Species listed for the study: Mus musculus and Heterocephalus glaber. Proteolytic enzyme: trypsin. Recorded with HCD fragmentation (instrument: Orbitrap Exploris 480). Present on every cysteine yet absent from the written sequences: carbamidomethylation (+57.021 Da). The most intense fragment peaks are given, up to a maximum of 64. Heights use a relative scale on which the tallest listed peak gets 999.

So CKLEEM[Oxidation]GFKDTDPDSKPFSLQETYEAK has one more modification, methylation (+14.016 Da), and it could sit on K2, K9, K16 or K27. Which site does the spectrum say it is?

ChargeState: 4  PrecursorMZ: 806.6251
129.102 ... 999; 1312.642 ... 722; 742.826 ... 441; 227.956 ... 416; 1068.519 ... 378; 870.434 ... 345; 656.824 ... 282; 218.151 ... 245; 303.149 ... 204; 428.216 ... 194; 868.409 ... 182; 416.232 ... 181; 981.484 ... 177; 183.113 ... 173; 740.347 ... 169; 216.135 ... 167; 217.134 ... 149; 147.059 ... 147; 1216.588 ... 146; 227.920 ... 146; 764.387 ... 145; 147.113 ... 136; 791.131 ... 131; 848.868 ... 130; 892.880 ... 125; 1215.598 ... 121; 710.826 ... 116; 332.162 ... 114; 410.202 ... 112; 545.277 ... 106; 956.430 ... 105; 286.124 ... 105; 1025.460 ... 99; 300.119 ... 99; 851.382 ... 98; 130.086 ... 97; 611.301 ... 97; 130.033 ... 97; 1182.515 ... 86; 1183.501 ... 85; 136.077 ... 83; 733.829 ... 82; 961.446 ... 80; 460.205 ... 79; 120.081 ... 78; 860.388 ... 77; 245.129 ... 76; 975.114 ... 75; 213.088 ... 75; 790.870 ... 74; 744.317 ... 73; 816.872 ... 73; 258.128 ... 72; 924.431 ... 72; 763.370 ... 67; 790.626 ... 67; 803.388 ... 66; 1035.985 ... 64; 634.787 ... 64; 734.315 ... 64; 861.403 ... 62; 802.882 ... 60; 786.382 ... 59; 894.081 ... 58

CK[Methyl]LEEM[Oxidation]GFKDTDPDSKPFSLQETYEAK, modified at K2. On the basis of b2 at 303.149, b3 at 416.232 and b4 at 545.277, the site that fits is K2, not K9. Modification at K2 explains b2 at 303.149, b12²⁺ at 742.826 and y15²⁺ at 870.434; modification at K16 does not. There is a fit between b12²⁺ at 742.826, y9 at 1068.519 and y11 at 1312.642 and K2, and none between b12²⁺ at 742.826, y9 at 1068.519 and y11 at 1312.642 and K27.

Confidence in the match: highly likely
Fragment assignments: 120.08 imm(F), 129.10 y1-H2O, 130.09 y1-NH3, 136.08 imm(Y), 147.11 y1, 213.09 internal-DP, 216.14 internal-SK, 217.13 internal-PF-CO, 218.15 y2, 245.13 internal-PF, 286.12 b2-NH3, 300.12 internal-PDS, 303.15 b2, 332.16 internal-PFS, 416.23 b3, 428.22 internal-PDSK, 460.21 internal-KDTD, 545.28 b4, 611.30 y5, 634.79 b10²⁺, 656.82 y11²⁺, 733.83 b12-H2O²⁺, 734.32 b12-NH3²⁺, 740.35 y6, 742.83 b12²⁺, 764.39 y13²⁺, 790.63 parent-CH4SO⁴⁺, 790.87 parent-CH4SO⁴⁺ M+1, 848.87 b14²⁺, 851.38 y7-NH3, 868.41 y7, 870.43 y15²⁺, 956.43 b16²⁺, 961.45 b8-CH4SO, 981.48 y8, 1025.46 b8, 1035.99 y18²⁺, 1068.52 y9, 1215.60 y10, 1312.64 y11